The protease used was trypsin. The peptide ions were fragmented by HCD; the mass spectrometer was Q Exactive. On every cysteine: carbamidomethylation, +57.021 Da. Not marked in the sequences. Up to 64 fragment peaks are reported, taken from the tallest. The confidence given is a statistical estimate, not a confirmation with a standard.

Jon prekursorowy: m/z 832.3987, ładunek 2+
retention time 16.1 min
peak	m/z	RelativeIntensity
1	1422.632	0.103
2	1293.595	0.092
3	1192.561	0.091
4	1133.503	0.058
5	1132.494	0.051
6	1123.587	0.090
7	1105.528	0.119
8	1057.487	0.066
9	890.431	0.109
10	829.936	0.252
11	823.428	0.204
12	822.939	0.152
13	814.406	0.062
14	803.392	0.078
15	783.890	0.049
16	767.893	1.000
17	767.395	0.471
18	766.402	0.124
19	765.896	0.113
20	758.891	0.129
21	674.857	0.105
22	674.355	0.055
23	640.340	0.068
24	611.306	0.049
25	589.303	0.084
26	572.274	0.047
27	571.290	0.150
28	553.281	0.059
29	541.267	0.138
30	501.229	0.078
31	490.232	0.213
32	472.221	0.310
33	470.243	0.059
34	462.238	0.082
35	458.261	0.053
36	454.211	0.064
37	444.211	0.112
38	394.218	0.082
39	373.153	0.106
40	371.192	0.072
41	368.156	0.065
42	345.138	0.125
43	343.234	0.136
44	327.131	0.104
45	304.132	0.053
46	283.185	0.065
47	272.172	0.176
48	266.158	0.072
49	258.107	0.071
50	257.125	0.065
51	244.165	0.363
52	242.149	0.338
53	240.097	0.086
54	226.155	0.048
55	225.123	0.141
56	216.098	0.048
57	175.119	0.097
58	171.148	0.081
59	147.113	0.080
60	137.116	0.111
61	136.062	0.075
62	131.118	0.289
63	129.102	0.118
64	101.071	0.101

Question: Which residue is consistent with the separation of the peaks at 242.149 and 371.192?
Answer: Observed 129.043, residue mass 129.043, matched to glutamate (E).

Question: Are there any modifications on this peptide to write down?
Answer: Yes. Reportable: a heavy SILAC label on K14.

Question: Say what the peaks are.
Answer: 101.071: immonium Q, 137.116: y1-H2O, 225.123: b2-NH3, 242.149: b2, 266.158: y2-NH3, 283.185: y2, 371.192: b3, 394.218: y3-H2O, 501.229: y8-NH3 2+, 541.267: y4, 640.340: y5, 803.392: y6, 890.431: y7, 1105.528: y9, 1192.561: y10, 1293.595: y11, 1422.632: y12

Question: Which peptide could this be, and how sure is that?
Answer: LQETSSQSYVEEQK(+8) (high)

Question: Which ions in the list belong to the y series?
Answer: y2, y4, y5, y6, y7, y9, y10, y11 and y12.

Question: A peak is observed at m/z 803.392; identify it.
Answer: That's y6 at m/z 803.392, in other words the last 6 residues (YVEEQK), charge 1+.

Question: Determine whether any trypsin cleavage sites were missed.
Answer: Missed cleavages: none.